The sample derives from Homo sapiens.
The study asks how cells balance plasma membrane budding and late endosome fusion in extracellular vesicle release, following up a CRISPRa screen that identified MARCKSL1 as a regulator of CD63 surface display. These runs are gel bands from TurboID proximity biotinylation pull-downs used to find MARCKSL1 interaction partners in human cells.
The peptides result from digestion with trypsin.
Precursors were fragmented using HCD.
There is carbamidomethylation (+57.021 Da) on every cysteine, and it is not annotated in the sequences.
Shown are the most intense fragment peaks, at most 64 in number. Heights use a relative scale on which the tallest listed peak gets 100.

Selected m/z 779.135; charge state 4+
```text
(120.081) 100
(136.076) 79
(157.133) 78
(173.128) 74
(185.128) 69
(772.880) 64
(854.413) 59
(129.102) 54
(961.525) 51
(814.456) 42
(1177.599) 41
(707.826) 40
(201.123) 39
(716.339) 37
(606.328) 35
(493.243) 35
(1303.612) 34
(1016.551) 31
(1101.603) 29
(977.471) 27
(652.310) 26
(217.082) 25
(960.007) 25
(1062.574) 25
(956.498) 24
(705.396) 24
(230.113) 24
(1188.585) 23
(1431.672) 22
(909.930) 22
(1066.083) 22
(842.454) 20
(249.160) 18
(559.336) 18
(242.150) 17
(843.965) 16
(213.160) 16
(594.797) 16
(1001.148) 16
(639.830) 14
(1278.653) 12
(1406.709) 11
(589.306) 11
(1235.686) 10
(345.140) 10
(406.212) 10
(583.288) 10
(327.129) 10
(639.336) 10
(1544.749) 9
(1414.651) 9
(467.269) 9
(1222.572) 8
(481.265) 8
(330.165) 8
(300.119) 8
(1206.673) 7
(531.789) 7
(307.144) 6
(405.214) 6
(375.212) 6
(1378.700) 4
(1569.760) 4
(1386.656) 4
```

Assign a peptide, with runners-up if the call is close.
#1 LAAFRPSAFTDTQYLQDTMNHVLSCVK (99%)

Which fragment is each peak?
imm F 120.081
imm Y 136.076
a2 157.133
internal LS-CO 173.128
b2 185.128
y13(2+) 772.880
y14(2+) 854.413
y1-H2O 129.102
b9 961.525
b8 814.456
b11 1177.599
y12-NH3(2+) 707.826
internal LS 201.123
y12(2+) 716.339
y5 606.328
y4 493.243
y11 1303.612
y11(2+) 652.310
internal TD 217.082
b10 1062.574
y8 956.498
y6 705.396
internal TQ 230.113
y10 1188.585
y12 1431.672
y15-NH3(2+) 909.930
y7 842.454
b5 559.336
internal LQ 242.150
internal VL 213.160
y10(2+) 594.797
b12(2+) 639.830
b12 1278.653
b13 1406.709
b11(2+) 589.306
internal DTQ 345.140
y3 406.212
internal DTQ-H2O 327.129
y13 1544.749
y12-NH3 1414.651
b9(2+) 481.265
b10(2+) 531.789
internal QYL 405.214
internal AFR 375.212
b14 1569.760

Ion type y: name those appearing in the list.
y3, y4, y5, y6, y7, y8, y10, y11, y12, y13 and y14.